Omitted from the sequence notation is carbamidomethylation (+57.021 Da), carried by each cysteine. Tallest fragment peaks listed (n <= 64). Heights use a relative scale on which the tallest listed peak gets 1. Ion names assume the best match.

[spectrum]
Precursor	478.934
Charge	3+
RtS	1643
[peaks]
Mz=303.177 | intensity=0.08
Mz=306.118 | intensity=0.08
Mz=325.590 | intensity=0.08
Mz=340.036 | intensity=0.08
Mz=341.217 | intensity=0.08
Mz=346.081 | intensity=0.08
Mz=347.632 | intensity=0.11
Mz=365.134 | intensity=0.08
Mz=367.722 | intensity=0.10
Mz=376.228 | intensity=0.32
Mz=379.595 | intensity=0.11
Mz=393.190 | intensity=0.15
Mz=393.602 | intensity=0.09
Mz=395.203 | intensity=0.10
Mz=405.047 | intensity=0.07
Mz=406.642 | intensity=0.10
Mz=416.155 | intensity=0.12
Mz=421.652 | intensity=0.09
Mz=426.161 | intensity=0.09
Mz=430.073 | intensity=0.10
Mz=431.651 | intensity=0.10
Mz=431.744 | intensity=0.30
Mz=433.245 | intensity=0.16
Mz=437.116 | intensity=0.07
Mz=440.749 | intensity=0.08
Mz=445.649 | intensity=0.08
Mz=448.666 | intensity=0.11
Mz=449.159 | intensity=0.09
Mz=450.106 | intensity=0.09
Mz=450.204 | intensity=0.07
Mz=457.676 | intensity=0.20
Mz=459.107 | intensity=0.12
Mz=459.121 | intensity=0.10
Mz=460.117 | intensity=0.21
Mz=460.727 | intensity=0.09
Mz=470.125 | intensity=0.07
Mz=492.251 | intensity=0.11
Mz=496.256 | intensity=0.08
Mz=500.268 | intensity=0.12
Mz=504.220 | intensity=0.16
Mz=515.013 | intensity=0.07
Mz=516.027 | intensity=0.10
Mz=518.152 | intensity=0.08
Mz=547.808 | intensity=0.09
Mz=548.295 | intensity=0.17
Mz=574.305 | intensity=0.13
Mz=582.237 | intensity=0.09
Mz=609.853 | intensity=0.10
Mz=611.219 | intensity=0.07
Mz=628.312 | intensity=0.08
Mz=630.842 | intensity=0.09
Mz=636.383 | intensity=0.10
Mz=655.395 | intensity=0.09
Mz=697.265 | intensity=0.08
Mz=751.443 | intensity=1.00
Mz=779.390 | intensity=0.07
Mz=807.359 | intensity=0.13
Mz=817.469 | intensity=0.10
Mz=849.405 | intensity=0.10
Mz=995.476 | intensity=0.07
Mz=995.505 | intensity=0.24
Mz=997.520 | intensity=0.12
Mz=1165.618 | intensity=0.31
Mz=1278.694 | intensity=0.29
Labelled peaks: 751.443 -> y(7), 376.228 -> y(7)^2, 440.749 -> y(8)^2 +E, 995.505 -> y(9) +D, 1165.618 -> y(11) +AV, 1278.694 -> y(12) +L, 341.217 -> b(4), 636.383 -> y(6)-H2O, 431.744 -> y(8)-H2O^2, 574.305 -> y(11)-H2O^2, 630.842 -> y(12)-H2O^2, 395.203 -> SHAV internal
Leading candidate: GVLAVDEPSHAVIK
Match probability: 80%

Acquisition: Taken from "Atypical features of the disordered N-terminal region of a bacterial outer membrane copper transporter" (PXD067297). The biological material was derived from Caulobacter vibrioides NA1000. Experimental condition: strain: NA1000; medium: PYE. Enzyme used for proteolysis: trypsin. These spectra were measured on timsTOF Pro.